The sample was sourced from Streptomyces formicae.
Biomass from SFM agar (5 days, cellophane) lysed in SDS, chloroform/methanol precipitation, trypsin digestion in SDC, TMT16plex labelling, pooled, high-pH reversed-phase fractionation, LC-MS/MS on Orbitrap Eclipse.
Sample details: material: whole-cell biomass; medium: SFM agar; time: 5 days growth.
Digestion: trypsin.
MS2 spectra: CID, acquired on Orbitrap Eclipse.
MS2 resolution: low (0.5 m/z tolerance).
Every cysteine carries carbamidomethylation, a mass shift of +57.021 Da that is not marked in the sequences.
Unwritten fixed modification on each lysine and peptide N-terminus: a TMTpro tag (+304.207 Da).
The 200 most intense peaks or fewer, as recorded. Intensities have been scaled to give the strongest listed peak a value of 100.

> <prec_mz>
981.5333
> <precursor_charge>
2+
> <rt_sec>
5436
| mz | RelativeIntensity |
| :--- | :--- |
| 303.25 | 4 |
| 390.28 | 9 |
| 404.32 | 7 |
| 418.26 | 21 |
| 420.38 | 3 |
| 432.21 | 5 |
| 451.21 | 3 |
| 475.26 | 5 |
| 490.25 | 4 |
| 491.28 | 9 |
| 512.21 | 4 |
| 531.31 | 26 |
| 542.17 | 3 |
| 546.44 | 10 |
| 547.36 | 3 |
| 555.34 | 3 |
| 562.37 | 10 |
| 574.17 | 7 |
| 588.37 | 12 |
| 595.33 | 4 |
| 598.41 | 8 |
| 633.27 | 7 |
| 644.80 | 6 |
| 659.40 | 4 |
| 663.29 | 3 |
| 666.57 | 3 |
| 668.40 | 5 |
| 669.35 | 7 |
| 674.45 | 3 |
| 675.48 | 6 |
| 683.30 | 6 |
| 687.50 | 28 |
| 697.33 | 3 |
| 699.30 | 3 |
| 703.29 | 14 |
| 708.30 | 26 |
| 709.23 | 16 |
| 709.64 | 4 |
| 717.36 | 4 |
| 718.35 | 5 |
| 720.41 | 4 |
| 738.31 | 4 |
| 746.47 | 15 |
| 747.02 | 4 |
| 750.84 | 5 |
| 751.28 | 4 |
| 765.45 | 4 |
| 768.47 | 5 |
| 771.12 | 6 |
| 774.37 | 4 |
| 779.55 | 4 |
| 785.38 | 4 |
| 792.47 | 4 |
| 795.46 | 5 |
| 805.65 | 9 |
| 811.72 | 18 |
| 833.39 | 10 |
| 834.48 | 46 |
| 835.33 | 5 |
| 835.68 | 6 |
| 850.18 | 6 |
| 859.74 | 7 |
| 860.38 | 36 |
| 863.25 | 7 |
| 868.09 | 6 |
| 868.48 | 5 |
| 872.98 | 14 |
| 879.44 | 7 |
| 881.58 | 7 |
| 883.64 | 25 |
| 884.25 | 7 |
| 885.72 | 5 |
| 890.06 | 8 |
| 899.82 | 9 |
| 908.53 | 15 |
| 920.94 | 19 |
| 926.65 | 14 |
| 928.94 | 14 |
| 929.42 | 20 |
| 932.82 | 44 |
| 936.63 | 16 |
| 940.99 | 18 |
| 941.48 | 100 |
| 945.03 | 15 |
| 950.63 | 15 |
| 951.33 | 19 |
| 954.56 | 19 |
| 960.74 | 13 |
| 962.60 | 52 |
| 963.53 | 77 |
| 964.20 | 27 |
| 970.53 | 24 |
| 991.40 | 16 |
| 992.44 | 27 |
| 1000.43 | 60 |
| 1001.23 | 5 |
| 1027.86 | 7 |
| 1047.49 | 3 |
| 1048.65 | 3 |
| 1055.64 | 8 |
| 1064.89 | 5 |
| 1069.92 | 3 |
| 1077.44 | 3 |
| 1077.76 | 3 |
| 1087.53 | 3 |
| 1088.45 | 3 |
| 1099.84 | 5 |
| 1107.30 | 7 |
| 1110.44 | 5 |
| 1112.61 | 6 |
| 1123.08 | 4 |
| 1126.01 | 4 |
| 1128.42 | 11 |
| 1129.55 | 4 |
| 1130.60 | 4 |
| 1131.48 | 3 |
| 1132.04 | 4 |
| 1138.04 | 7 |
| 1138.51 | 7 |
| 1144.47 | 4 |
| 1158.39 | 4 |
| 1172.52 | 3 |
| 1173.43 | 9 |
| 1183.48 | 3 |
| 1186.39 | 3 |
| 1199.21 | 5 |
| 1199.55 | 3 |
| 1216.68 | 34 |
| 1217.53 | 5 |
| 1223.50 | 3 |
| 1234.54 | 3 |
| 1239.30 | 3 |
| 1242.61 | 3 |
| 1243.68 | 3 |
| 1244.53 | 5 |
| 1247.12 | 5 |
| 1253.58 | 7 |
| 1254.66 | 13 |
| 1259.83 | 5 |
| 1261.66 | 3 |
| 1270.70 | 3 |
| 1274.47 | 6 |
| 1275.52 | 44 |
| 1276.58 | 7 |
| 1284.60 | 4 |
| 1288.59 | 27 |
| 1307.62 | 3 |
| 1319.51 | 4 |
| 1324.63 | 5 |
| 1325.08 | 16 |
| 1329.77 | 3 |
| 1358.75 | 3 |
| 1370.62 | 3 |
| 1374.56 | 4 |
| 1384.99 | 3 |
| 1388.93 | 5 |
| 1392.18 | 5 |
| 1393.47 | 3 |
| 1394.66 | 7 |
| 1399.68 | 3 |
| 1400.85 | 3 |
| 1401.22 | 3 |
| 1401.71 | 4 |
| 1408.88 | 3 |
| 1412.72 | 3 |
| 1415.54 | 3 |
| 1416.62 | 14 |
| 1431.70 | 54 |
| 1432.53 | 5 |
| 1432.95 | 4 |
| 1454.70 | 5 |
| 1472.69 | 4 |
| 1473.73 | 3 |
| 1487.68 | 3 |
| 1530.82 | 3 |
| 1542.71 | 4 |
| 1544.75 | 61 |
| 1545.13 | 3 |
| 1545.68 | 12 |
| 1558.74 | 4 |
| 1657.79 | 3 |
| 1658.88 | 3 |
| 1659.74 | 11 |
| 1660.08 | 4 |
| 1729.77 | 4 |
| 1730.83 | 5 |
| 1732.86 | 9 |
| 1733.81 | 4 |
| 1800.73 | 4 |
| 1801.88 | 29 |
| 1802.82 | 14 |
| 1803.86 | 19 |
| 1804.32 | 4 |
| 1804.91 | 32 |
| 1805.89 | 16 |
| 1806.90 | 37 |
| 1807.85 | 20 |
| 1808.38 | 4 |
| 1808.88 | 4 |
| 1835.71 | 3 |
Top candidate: ILGVFQPAEEAAEGAR - 0.99
Modifications: only the fixed ones; Calculated mass: 1961.0543 Da; Mass error: -1.1 ppm; Matched intensity: 25%; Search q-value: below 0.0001; Taxon: Streptomyces formicae; Order not shown by the fragments: P7-A8, G14-R16
Matched peaks:
* 1544.75 = y15+
* 1000.43 = y10+
* 1431.70 = y14+
* 962.60 = b6+
* 834.48 = b5+
* 1275.52 = y12+
* 687.50 = b4+
* 531.31 = b2+
* 418.26 = b1+
* 703.29 = y7+
* 588.37 = b3+
* 1128.42 = y11+
* 1659.74 = b13+
* 390.28 = a1+
* 1276.58 = y12+ iso1
* 574.17 = y6+
* 669.35 = b4-H2O+
* 1112.61 = b8-H2O+
* 835.33 = b5+ iso1
* 1432.53 = y14+ iso1
* 1001.23 = y10+ iso1
* 1110.44 = y11-H2O+
* 432.21 = y4+
* 659.40 = a4+
* 1130.60 = b8+
* 1374.56 = y13+
* 1129.55 = y11+ iso1
* 303.25 = y3+
* 1131.48 = b8+ iso1
* 1530.82 = b12+